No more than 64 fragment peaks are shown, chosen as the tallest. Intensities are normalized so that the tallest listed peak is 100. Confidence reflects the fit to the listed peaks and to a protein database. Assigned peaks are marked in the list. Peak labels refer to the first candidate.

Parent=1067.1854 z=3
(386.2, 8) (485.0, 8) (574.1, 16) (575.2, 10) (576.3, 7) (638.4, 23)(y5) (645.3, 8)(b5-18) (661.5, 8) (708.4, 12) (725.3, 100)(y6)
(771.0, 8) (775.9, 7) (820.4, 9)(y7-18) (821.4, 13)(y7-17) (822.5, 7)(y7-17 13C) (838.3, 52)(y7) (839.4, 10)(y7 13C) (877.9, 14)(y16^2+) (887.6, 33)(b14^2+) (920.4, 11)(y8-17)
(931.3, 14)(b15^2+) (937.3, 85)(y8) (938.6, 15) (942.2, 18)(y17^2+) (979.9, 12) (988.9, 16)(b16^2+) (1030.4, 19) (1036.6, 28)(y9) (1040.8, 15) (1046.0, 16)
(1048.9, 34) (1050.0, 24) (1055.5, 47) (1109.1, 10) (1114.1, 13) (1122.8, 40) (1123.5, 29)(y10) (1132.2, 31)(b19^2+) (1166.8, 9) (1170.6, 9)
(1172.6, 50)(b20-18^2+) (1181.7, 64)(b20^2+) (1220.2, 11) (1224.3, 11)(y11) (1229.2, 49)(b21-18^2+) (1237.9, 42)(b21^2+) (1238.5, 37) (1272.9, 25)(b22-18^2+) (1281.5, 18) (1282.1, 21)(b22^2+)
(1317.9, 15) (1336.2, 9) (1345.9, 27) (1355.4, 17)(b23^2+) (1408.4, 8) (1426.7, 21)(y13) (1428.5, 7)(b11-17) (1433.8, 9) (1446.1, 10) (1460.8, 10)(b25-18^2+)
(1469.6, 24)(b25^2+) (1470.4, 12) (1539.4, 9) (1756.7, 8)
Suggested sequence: QLYEEE[+14.0157]IRELQSQISDTSVVLSM[+15.9949]DNSR, probability 0.30; or QLYEEEIRE[+14.0157]LQSQISDTSVVLSM[+15.9949]DNSR, probability 0.30; or QLYEEEIR[+14.0157]ELQSQISDTSVVLSM[+15.9949]DNSR, probability 0.10; or QLYEE[+14.0157]EIRELQSQISDTSVVLSM[+15.9949]DNSR, probability 0.10
Localization is not certain.

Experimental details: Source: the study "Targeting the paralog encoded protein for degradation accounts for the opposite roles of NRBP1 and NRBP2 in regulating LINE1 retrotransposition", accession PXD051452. The analysed material came from Homo sapiens. The study asks how the paralogous pseudokinases NRBP1 and NRBP2 regulate LINE1 retrotransposition. Endogenous NRBP1/2 was immunoprecipitated from MCF-7 cells with an antibody recognising both proteins and compared with a normal rabbit IgG control, in three replicates, to define the interactome. Experimental condition: strain: MCF-7; material: cells; extract: immunoprecipitate, in-gel trypsin digest. The digesting enzyme was trypsin. Fragment masses are of low resolution, good to about 0.5 m/z.